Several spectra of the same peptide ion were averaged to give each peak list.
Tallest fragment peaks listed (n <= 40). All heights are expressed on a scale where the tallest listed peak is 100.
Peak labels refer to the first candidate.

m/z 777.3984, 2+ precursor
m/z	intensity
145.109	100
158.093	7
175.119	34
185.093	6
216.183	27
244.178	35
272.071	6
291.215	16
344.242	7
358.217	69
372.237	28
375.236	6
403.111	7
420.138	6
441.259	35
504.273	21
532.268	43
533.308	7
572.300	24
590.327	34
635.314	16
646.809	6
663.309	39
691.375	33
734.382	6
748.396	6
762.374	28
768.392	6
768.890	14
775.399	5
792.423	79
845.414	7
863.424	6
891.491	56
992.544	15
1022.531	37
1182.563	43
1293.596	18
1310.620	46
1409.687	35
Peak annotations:
ion	m/z
y(1) +R	175.119
y(3) +SL	375.236
y(5) +GT	533.308
y(6) +G	590.327
y(7) +T	691.375
y(8) +T	792.423
y(9) +V	891.491
y(10) +M	1022.531
y(11) +C(cam)	1182.563
y(12) +Q	1310.620
b(1) +(itraq4)-V	244.178
b(2) +Q	372.237
b(3) +C(cam)	532.268
b(4) +M	663.309
b(5) +V	762.374
b(6) +T	863.424
y(1)-NH3	158.093
y(8)-NH3	775.399
y(12)-NH3	1293.596
y(12)-H2O++	646.809
b(6)-H2O	845.414
a(1)	216.183
a(2)	344.242
a(3)	504.273
a(4)	635.314
a(5)	734.382
parent-H2O++	768.392
parent-NH3++	768.890
internal-QC(cam)M	420.138
whole tag	145.109
Putative IDs: {"(itraq4)-VQC(cam)MVTTGGTSLR": 0.99}
Elemental formula: C60[13C]3H112N19[15N]O21S2
Bonds covered: 10 of 12
Order taken from the database: G9-T10, S11-L12

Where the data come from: The origin of the sample is Plasmodium falciparum. The method of fragmentation was HCD.